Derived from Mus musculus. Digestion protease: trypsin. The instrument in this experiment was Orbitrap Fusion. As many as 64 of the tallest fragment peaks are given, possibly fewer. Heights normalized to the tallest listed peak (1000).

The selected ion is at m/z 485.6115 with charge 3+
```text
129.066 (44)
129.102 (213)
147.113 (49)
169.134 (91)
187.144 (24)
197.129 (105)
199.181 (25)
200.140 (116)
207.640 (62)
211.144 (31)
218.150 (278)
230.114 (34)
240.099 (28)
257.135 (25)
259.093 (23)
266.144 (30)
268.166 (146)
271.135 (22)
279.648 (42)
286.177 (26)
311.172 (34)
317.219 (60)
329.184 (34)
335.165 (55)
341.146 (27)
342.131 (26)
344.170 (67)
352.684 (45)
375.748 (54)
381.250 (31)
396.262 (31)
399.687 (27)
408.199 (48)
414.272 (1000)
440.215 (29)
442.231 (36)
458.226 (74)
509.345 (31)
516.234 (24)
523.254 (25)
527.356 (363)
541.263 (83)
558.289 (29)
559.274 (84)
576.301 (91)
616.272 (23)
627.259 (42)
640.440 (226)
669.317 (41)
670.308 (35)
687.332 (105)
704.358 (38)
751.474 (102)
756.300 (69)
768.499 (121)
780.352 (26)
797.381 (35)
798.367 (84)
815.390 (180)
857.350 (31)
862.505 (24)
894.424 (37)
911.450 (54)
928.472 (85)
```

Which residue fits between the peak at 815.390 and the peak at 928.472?
A gap of 113.082 fits leucine or isoleucine (L/I), residue mass 113.084.

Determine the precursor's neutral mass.
1453.813 Da, found by subtracting 1.00728 from the m/z and multiplying the difference by 3.

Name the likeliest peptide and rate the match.
AKEETQQIIPVAK (almost certain)

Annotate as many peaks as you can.
- 129.10: y1-18
- 147.11: y1
- 169.13: PV-28 internal
- 197.13: PV internal
- 200.14: b2
- 207.64: y4(2+)
- 211.14: IP internal
- 218.15: y2
- 230.11: TQ internal
- 259.09: EE internal
- 268.17: PVA internal
- 271.14: b5-18(2+)
- 311.17: b3-18
- 317.22: y3
- 329.18: b3
- 335.17: b6-18(2+)
- 344.17: b6(2+)
- 381.25: IPVA internal
- 396.26: y4-18
- 399.69: b7-17(2+)
- 408.20: b7(2+)
- 414.27: y4
- 440.22: b4-18
- 458.23: b4
- 527.36: y5
- 541.26: b5-18
- 559.27: b5
- 640.44: y6
- 669.32: b6-18
- 670.31: b6-17
- 687.33: b6
- 751.47: y7-17
- 768.50: y7
- 797.38: b7-18
- 798.37: b7-17
- 815.39: b7
- 911.45: b8-17
- 928.47: b8

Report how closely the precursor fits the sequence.
Theoretical m/z 485.6120; mass error -0.9 ppm.

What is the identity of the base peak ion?
m/z 414.272 is assigned as y4, that is, the last 4 residues (PVAK), charge 1+.

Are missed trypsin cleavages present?
1; cleavage was missed after K2.